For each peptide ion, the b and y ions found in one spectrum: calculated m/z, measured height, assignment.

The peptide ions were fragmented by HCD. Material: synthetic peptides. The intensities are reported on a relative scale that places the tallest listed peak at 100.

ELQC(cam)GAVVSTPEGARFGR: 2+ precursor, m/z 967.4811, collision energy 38
175.119: 50 y1; 232.140: 25 y2; 243.134: 25 b2; 371.193: 67 b3;
379.209: 58 y3; 495.759: 8 y9 2+; 531.223: 25 b4; 539.275: 8 y10 2+;
588.245: 8 b5; 588.810: 33 y11 2+; 638.344: 25 y12 2+; 659.282: 58 b6;
663.369: 100 y6; 673.862: 25 y13 2+; 702.373: 42 y14 2+; 758.350: 42 b7;
782.388: 42 y15 2+; 846.418: 42 y16 2+; 857.419: 8 b8; 889.464: 75 y8;
902.960: 75 y17 2+; 990.512: 25 y9; 1077.544: 75 y10; 1176.612: 50 y11;
1275.680: 25 y12

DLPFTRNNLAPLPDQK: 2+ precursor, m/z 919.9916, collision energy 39
147.113: 20 y1; 229.118: 9 b2; 275.171: 50 y2; 326.171: 9 b3;
390.198: 27 y3; 479.741: 6 b8 2+; 487.251: 100 y4; 600.335: 7 y5;
697.388: 11 y6; 768.425: 3 y7; 844.431: 9 b7; 958.474: 20 b8;
1071.558: 17 b9; 1142.595: 35 b10; 1239.648: 8 b11; 1352.732: 10 b12;
1449.785: 6 b13; 1564.812: 9 b14

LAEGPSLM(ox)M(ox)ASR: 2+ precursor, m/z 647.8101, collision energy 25
175.119: 6 y1; 185.128: 51 b2; 262.151: 8 y2; 314.171: 22 b3;
333.188: 6 y3; 371.193: 22 b4; 462.717: 61 y8 2+; 480.223: 12 y4;
491.228: 65 y9 2+; 555.277: 4 b6; 555.750: 100 y10 2+; 591.268: 39 y11 2+;
627.259: 37 y5; 668.361: 6 b7; 740.343: 12 y6; 815.397: 2 b8;
827.375: 10 y7; 924.428: 61 y8; 981.449: 61 y9; 1033.469: 4 b10;
1110.492: 25 y10; 1181.529: 4 y11